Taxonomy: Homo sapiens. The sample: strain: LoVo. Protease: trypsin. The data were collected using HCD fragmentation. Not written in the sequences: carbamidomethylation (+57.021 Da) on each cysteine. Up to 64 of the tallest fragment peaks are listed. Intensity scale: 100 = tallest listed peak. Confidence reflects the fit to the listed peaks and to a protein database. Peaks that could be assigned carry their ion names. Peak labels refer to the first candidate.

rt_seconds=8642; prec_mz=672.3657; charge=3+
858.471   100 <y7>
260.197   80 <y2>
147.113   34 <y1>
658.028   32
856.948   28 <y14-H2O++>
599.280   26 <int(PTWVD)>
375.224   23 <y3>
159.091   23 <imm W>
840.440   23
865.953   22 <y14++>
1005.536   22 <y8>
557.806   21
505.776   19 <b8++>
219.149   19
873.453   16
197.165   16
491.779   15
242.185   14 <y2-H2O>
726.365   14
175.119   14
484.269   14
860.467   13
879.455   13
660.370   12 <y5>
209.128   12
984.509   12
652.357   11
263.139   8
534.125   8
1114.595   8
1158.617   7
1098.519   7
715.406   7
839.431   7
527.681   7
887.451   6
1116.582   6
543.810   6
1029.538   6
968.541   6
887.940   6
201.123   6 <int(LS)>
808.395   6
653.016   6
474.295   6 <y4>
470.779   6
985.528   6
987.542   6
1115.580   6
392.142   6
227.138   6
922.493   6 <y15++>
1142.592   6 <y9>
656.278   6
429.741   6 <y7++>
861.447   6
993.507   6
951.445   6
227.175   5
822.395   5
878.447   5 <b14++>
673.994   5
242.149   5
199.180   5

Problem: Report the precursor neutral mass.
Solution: 2014.075 Da, where the mass equals 3 times (m/z − 1.00728).

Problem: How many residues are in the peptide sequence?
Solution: It contains 16 residues.

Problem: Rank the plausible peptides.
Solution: (+43.01)-KLSEKIMHFPTWVDLK
Probability: 99%
Lower-ranked matches: -